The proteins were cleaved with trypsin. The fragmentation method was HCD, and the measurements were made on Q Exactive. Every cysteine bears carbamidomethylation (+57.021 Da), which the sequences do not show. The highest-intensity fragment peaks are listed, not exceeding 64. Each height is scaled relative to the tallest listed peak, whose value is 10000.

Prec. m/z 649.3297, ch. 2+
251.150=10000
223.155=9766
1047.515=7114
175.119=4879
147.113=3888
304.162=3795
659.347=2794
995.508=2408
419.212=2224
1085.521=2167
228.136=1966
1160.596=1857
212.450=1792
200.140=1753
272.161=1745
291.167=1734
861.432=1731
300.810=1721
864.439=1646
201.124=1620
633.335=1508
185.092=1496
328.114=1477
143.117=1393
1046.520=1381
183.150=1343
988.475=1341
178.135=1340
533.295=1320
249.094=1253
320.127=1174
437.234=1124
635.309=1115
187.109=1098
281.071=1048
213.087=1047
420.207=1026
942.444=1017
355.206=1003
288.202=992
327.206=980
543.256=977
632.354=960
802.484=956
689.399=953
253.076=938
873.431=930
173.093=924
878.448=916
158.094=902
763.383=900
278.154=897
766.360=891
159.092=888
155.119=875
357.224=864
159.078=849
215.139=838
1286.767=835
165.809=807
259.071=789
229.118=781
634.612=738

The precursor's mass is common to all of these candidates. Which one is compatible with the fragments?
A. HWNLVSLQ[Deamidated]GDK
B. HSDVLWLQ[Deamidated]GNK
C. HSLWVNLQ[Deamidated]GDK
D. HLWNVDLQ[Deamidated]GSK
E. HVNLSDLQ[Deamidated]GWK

D. Counting the matched b and y ions gives 2 for A, 2 for B, 2 for C, 10 for D and 2 for E.

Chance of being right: 0.98
Ions assigned: 147.113 = y1, 159.092 = imm. W, 201.124 = internal DL-28, 223.155 = a2, 229.118 = internal DL, 251.150 = b2, 291.167 = y3, 419.212 = b3-18, 420.207 = y4, 437.234 = b3, 533.295 = y5, 861.432 = y8, 878.448 = b7, 1046.520 = b9-18, 1047.515 = y9, 1160.596 = y10